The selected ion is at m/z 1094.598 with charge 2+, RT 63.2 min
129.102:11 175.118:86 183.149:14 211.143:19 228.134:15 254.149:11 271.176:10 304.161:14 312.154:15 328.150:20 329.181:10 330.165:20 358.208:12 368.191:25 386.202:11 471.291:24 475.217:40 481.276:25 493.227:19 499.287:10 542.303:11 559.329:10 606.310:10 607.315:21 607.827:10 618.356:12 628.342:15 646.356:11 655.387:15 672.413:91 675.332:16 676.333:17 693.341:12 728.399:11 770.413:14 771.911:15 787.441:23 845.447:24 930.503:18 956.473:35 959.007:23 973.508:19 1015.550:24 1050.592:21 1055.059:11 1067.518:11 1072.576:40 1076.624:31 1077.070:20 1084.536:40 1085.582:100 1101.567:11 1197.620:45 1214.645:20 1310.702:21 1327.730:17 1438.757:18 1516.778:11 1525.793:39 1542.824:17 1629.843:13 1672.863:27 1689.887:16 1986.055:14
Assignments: 175.118 is y1 +R; 304.161 is y2 +E; 559.329 is y4 +VR; 672.413 is y5 +I; 787.441 is y6 +D; 973.508 is y8 +GE; 1101.567 is y9 +Q; 1214.645 is y10 +L; 607.827 is y10 2+; 1327.730 is y11 +I; 728.399 is y12 2+ +Q; 1542.824 is y13 +S; 771.911 is y13 2+; 1689.887 is y14 +F; 845.447 is y14 2+; 930.503 is y16 2+ +GL; 959.007 is y17 2+ +G; 1015.550 is y18 2+ +L; 329.181 is b4; 386.202 is b5 +G; 499.287 is b6 +L; 646.356 is b7 +F; 1629.843 is b16; 542.303 is y4-NH3; 655.387 is y5-NH3; 770.413 is y6-NH3; 956.473 is y8-NH3; 1084.536 is y9-NH3; 1197.620 is y10-NH3; 1310.702 is y11-NH3; 1438.757 is y12-NH3; 1525.793 is y13-NH3; 1672.863 is y14-NH3; 254.149 is b3-H2O; 368.191 is b5-H2O; 481.276 is b6-H2O; 628.342 is b7-H2O; 358.208 is a5; 471.291 is a6; 618.356 is a7; 1085.582 is precursor-H2O 2+; 228.134 is int(LGG)
Candidates:
1. GTLGGLFSQILQGEDIVRER (0.99)
Modifications: none
Molecular formula: C95H158N28O31
Cleavages seen: 16 of 19
Taxon: Homo sapiens
Observed mass: 2187.181 Da

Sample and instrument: Organism of origin: Homo sapiens. Experimental condition: clinical group: histologically normal; time: fetal; material: heart; extract: basic reversed-phase peptide fractionation; method: basic reversed-phase fractionation, LTQ Orbitrap Elite; fraction: 16. Enzymatic digestion was performed using trypsin. The method of fragmentation was HCD.